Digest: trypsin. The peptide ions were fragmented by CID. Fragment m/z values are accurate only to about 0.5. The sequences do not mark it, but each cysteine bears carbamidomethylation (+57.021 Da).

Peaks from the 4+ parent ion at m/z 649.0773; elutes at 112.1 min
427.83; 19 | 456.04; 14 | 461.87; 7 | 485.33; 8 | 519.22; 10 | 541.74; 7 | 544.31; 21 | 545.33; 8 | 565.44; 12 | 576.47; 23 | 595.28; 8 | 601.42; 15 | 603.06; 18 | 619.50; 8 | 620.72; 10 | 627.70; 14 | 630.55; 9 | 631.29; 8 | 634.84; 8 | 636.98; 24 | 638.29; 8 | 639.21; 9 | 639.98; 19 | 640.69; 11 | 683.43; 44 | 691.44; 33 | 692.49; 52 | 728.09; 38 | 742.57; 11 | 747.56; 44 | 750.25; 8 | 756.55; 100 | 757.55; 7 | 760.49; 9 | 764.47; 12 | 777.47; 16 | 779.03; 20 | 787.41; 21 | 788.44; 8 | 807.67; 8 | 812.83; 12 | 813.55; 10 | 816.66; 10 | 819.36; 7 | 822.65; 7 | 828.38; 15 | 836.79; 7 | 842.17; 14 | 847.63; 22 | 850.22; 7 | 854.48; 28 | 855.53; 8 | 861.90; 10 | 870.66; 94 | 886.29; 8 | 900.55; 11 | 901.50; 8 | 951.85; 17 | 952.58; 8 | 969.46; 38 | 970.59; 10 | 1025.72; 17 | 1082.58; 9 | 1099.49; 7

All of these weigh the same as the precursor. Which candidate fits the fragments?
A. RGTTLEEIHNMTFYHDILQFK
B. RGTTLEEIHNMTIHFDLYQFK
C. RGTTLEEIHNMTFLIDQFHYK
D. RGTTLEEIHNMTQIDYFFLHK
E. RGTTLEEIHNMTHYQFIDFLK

D. The number of matched b and y ions is 14 for A, 16 for B, 15 for C, 27 for D and 17 for E.

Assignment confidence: confident, 99%
Peak assignments: 485.33 (y(7)^2), 541.74 (y(8)^2), 544.31 (y(4)), 545.33 (y(4) isotope), 576.47 (b(10)^2), 691.44 (y(5)), 692.49 (b(12)^2), 747.56 (b(13)-H2O^2), 756.55 (b(13)^2), 779.03 (y(12)^2), 787.41 (b(7)), 788.44 (b(7) isotope), 812.83 (b(14)^2), 847.63 (y(13)^2), 854.48 (y(6)), 855.53 (y(6) isotope), 870.66 (b(15)^2), 900.55 (b(8)), 901.50 (b(8) isotope), 969.46 (y(7)), 970.59 (y(7) isotope), 1025.72 (b(17)^2), 1082.58 (y(8)), 1099.49 (b(18)^2)